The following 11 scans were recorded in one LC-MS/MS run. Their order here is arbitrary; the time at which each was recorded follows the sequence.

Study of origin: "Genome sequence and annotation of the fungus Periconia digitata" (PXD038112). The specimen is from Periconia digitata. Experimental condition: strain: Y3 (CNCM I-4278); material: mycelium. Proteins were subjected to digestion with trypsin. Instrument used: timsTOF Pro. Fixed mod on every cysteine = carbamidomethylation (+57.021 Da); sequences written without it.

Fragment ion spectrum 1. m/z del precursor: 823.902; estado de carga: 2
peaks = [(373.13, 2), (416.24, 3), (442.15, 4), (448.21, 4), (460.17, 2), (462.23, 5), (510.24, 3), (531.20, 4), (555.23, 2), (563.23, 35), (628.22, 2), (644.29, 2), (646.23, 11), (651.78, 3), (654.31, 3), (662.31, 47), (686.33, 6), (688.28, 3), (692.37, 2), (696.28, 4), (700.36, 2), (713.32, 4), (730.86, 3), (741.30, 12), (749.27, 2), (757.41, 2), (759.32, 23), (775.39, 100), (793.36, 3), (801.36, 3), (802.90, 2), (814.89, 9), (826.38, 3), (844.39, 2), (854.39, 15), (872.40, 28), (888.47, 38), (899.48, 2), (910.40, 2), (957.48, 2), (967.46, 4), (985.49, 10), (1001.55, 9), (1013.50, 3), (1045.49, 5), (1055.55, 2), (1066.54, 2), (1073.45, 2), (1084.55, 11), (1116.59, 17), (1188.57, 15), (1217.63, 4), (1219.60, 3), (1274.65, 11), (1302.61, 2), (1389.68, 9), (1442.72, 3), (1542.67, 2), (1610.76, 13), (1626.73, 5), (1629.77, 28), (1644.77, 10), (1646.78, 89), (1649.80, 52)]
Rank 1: ADADGTDLILVDTGDR
Posterior probability: 90%
Labelled peaks:
448.21,y4
563.23,y5 +D
662.31,y6 +V
775.39,y7 +L
888.47,y8 +I
1001.55,y9 +L
1116.59,y10 +D
1217.63,y11 +T
1274.65,y12 +G
1389.68,y13 +D
730.86,y14++ +A
531.20,b6
646.23,b7 +D
759.32,b8 +L
872.40,b9 +I
985.49,b10 +L
1084.55,b11 +V
644.29,y6-H2O
686.33,y13-H2O++
1442.72,y14-H2O
628.22,b7-H2O
741.30,b8-H2O
854.39,b9-H2O
967.46,b10-H2O
1066.54,b11-H2O
814.89,parent-H2O++
1646.78,parent
Elution time: 31.9 minutes

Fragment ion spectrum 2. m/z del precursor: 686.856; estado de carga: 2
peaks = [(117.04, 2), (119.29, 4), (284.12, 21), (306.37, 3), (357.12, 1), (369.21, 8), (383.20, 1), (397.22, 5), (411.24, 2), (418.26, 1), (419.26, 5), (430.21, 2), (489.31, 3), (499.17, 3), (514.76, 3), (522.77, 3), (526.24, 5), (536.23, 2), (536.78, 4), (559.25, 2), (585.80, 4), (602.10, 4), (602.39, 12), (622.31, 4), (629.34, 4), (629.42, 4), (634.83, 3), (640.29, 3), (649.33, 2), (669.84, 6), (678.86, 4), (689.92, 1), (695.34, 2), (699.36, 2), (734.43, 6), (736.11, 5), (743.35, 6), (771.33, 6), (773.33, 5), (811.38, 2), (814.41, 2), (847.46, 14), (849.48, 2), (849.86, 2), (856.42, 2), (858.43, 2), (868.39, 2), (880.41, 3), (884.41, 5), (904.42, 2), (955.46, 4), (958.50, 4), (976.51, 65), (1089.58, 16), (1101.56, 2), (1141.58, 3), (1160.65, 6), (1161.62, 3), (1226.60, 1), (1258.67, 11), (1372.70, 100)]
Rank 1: DPAIENMIAALSK
Posterior probability: 99%
Labelled peaks:
418.26,y4
489.31,y5 +A
602.39,y6 +I
847.46,y8 +NM
976.51,y9 +E
1089.58,y10 +I
1160.65,y11 +A
629.34,y12++ +P
284.12,b3 +DPA
526.24,b5 +IE
640.29,b6 +N
771.33,b7 +M
884.41,b8 +I
955.46,b9 +A
1226.60,b12 +ALS
958.50,y9-H2O
536.78,y10-NH3++
856.42,a8
1372.70,parent
430.21,internal NMIA
Elution time: 39.0 minutes

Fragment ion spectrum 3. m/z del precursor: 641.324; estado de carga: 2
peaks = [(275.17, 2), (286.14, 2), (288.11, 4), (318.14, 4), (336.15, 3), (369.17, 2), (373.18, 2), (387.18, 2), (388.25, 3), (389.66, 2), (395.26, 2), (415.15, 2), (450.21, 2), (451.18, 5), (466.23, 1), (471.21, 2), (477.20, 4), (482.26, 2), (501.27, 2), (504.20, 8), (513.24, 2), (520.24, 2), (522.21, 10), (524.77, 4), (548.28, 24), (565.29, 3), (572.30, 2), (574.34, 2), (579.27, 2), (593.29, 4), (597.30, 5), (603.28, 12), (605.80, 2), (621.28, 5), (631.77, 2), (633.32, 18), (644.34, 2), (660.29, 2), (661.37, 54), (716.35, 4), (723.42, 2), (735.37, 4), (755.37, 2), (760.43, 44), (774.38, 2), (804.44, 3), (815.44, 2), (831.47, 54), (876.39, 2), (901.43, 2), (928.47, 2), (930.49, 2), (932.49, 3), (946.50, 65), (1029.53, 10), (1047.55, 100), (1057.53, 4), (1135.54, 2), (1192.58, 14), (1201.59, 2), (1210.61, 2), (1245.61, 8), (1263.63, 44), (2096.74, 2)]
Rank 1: AYTDAVLCLQK
Posterior probability: 99%
Labelled peaks:
275.17,y2 +QK
388.25,y3 +L
548.28,y4 +C
661.37,y5 +L
760.43,y6 +V
831.47,y7 +A
946.50,y8 +D
1047.55,y9 +T
1210.61,y10 +Y
605.80,y10++
451.18,b4
522.21,b5 +A
621.28,b6 +V
1135.54,b10
644.34,y5-NH3
928.47,y8-H2O
1029.53,y9-H2O
1192.58,y10-H2O
597.30,y10-NH3++
318.14,b3-H2O
504.20,b5-H2O
603.28,b6-H2O
716.35,b7-H2O
876.39,b8-H2O
593.29,a6
286.14,internal DAV
288.11,internal TDA
387.18,internal TDAV
Elution time: 27.5 minutes

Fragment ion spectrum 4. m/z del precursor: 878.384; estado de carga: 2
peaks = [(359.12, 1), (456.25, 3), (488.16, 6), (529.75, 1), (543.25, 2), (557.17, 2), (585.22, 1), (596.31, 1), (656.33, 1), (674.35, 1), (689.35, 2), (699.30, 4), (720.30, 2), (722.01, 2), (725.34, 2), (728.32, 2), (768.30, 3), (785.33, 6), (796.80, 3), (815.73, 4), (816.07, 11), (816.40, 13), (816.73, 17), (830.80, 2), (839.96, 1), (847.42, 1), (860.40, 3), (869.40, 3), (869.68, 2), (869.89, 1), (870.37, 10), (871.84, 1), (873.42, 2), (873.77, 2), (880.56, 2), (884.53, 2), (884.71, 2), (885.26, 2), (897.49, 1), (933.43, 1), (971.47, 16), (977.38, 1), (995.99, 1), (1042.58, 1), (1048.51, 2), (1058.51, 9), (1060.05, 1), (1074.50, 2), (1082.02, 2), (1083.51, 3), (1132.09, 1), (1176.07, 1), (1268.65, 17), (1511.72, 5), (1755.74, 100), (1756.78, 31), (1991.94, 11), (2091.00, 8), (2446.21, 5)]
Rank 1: DENEPLSPEAEQELR
Posterior probability: 90%
Labelled peaks:
674.35,y5
971.47,y8 +PEA
1058.51,y9 +S
529.75,y9++
1268.65,y11 +PL
1511.72,y13 +NE
359.12,b3 +DEN
488.16,b4 +E
585.22,b5 +P
785.33,b7 +LS
656.33,y5-H2O
768.30,b7-NH3
869.40,parent-H2O++
869.89,parent-NH3++
Elution time: 25.9 minutes

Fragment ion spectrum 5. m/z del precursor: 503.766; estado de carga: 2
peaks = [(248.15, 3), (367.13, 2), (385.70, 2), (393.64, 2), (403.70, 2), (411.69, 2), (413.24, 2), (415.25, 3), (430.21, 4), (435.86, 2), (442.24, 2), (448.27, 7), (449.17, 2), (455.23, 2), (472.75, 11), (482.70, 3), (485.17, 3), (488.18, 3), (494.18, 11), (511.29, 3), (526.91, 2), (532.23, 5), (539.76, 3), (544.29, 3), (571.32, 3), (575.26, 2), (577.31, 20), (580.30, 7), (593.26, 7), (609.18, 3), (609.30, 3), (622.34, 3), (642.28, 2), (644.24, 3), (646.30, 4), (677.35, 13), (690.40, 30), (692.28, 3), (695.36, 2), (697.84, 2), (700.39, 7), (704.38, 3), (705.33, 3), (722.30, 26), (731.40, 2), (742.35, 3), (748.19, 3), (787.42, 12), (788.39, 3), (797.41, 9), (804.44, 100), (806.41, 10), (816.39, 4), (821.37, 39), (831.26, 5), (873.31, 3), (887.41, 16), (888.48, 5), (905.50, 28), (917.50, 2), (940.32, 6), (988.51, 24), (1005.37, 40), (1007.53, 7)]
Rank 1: TTNIESLTK
Posterior probability: 99%
Labelled peaks:
448.27,y4
577.31,y5 +E
690.40,y6 +I
804.44,y7 +N
905.50,y8 +T
646.30,b6
787.42,y7-NH3
742.35,b7-NH3
Elution time: 14.9 minutes

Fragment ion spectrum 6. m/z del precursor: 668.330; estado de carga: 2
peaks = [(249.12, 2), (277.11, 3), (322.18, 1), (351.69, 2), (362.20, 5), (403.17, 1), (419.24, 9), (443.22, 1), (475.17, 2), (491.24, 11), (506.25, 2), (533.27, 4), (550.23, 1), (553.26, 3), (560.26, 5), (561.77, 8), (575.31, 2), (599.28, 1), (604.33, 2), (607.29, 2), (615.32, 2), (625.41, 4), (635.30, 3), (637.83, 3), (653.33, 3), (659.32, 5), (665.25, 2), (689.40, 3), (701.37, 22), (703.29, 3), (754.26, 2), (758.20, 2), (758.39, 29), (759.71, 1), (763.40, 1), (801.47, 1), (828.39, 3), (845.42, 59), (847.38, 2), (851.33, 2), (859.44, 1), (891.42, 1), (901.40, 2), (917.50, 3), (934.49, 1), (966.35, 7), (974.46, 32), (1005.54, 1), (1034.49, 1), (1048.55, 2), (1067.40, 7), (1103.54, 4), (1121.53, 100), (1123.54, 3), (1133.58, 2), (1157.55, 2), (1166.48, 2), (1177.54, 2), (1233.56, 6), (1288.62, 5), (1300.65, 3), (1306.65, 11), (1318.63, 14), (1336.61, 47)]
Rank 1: TIFESGPANPFR
Posterior probability: 99%
Labelled peaks:
322.18,y2 +FR
419.24,y3 +P
533.27,y4 +N
701.37,y6 +PA
758.39,y7 +G
845.42,y8 +S
974.46,y9 +E
1121.53,y10 +F
362.20,b3 +TIF
491.24,b4 +E
635.30,b6 +SG
828.39,y8-NH3
560.26,b5-H2O
659.32,parent-H2O++
249.12,internal FE-CO
277.11,internal FE
Elution time: 30.0 minutes

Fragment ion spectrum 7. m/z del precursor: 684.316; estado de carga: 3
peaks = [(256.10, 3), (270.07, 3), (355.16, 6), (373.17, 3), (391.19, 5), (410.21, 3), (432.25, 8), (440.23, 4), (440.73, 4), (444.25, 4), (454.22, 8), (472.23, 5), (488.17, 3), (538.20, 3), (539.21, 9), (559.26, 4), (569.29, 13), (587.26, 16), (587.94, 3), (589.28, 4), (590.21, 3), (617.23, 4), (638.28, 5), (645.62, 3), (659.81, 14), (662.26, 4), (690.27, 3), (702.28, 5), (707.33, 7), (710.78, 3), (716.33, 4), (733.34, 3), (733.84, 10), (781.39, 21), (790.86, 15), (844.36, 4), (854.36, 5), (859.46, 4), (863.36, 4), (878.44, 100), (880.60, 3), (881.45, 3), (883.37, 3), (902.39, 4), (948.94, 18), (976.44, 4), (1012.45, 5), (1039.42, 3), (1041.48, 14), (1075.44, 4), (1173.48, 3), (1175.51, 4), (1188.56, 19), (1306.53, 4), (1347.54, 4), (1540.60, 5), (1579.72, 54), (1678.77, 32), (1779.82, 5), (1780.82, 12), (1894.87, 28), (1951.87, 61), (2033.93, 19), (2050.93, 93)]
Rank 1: VGDTVDFEFYPPDHSVAR
Posterior probability: 99%
Labelled peaks:
432.25,y4
781.39,y7 +PDH
391.19,y7++
878.44,y8 +P
1041.48,y9 +Y
1188.56,y10 +F
1579.72,y13 +DFE
1678.77,y14 +V
1779.82,y15 +T
1894.87,y16 +D
1951.87,y17 +G
976.44,y17++
373.17,b4
472.23,b5 +V
587.26,b6 +D
863.36,b8 +FE
1173.48,b10 +FY
355.16,b4-H2O
454.22,b5-H2O
716.33,b7-H2O
2050.93,parent
539.21,internal DFEF
Elution time: 30.8 minutes

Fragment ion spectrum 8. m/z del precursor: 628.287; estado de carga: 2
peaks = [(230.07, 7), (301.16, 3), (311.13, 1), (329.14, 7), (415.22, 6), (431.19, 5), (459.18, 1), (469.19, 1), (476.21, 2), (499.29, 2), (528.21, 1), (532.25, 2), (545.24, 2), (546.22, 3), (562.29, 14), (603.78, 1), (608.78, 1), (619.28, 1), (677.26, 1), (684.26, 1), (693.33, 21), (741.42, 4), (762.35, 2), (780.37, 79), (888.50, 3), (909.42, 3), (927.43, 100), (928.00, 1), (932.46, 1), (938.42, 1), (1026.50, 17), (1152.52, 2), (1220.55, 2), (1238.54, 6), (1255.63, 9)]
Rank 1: DNVFSMFGGGPK
Posterior probability: 99%
Labelled peaks:
415.22,y5
562.29,y6 +F
693.33,y7 +M
780.37,y8 +S
927.43,y9 +F
1026.50,y10 +V
329.14,b3 +DNV
476.21,b4 +F
762.35,y8-H2O
909.42,y9-H2O
311.13,b3-H2O
459.18,b4-NH3
546.22,b5-NH3
677.26,b6-NH3
619.28,parent-H2O++
Elution time: 35.4 minutes

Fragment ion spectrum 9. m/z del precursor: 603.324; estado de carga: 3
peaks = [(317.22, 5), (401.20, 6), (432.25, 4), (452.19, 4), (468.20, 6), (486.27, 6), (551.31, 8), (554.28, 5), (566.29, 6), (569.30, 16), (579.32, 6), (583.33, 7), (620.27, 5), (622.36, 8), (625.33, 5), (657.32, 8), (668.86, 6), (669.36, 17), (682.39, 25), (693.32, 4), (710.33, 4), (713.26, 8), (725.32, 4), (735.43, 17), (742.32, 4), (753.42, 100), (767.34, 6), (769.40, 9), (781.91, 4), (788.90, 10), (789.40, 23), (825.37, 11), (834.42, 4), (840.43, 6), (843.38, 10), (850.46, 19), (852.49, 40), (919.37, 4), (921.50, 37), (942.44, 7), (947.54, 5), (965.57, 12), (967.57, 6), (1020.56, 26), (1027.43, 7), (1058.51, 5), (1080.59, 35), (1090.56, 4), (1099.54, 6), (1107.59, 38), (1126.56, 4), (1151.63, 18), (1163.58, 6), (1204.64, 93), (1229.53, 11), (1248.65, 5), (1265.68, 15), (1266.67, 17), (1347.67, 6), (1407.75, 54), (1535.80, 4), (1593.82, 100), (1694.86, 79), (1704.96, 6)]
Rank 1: LTGEAANADLVALHDGLK
Posterior probability: 99%
Labelled peaks:
317.22,y3 +GLK
432.25,y4 +D
569.30,y5 +H
682.39,y6 +L
753.42,y7 +A
852.49,y8 +V
965.57,y9 +L
1080.59,y10 +D
1151.63,y11 +A
1265.68,y12 +N
668.86,y13++ +A
1407.75,y14 +A
1593.82,y16 +GE
1694.86,y17 +T
401.20,b4
657.32,b7 +AAN
843.38,b9 +AD
1126.56,b12 +LVA
1248.65,y12-NH3
788.90,y16-NH3++
825.37,b9-H2O
Elution time: 27.6 minutes

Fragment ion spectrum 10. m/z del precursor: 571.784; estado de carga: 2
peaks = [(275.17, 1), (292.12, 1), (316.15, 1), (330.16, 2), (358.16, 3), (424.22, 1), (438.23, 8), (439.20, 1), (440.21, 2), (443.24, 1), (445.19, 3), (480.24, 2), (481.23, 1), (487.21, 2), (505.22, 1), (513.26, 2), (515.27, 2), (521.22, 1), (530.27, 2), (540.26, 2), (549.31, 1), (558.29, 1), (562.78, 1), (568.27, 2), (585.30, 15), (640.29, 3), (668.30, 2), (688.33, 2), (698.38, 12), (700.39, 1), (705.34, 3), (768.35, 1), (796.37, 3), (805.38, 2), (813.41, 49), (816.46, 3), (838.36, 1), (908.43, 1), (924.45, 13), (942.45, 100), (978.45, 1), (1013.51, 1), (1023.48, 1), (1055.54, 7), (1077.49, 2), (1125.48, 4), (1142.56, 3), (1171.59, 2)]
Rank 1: SLEDLFYQK
Posterior probability: 99%
Labelled peaks:
275.17,y2 +QK
438.23,y3 +Y
585.30,y4 +F
698.38,y5 +L
813.41,y6 +D
942.45,y7 +E
1055.54,y8 +L
330.16,b3 +SLE
445.19,b4 +D
705.34,b6 +LF
568.27,y4-NH3
796.37,y6-NH3
924.45,y7-H2O
540.26,b5-H2O
978.45,b8-H2O
562.78,parent-H2O++
1142.56,parent
292.12,internal YQ
358.16,internal LED
424.22,internal LFY
Elution time: 32.8 minutes

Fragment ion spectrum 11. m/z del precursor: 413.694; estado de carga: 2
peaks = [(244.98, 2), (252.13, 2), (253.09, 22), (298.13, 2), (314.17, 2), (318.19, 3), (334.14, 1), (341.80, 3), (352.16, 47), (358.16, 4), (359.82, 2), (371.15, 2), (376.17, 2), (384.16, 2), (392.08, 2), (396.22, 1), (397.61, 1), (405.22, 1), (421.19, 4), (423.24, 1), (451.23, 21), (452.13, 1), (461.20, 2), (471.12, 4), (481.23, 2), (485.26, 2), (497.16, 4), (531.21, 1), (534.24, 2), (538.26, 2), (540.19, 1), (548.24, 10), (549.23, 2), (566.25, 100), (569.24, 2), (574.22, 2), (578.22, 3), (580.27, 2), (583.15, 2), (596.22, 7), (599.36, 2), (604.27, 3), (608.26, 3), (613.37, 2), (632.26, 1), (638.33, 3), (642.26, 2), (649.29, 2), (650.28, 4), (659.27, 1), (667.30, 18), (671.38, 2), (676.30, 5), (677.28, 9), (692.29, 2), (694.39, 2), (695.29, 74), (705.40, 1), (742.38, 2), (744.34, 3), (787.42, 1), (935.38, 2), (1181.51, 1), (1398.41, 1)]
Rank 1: DHVVDEL
Posterior probability: 99%
Labelled peaks:
376.17,y3 +DEL
253.09,b2 +DH
352.16,b3 +V
451.23,b4 +V
566.25,b5 +D
695.29,b6 +E
358.16,y3-H2O
334.14,b3-H2O
548.24,b5-H2O
677.28,b6-H2O
538.26,a5
667.30,a6
314.17,internal VVD
Elution time: 19.1 minutes